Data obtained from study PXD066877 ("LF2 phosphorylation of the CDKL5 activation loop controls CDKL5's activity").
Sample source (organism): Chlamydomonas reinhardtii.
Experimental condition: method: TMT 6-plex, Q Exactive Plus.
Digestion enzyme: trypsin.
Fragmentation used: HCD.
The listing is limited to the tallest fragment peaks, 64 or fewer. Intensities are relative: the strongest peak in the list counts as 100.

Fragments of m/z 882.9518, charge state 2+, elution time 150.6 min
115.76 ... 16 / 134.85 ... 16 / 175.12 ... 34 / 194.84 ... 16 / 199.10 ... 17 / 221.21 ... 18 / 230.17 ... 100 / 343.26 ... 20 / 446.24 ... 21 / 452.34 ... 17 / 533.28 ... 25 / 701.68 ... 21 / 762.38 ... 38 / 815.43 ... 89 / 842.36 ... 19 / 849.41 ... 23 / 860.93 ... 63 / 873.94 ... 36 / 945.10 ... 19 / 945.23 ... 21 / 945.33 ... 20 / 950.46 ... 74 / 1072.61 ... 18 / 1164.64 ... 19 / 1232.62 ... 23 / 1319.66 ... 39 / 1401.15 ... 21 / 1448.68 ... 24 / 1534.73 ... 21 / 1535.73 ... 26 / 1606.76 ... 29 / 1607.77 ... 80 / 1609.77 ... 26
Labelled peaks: y(1) (175.12); intact tag (230.17); b(2) (446.24); b(3) (533.28); b(5) (762.38); y(9) (815.43); b(6) (849.41); p-H2O 2+ (873.94); b(7) (950.46); y(13) (1232.62); y(14) (1319.66); y(15) (1448.68)
Ranking:
1. (+229.16)-SESTQSTPGSAASGIR, probability 90%
Modifications: a TMT 6/10/11-plex tag on the N-terminus
Theoretical neutral mass: 1763.8853 Da
Error: +2.1 ppm
Share of listed intensity explained: 50%
Bonds covered: 7 of 15
Order not fixed by the main ion series: T4-Q5, P8-I15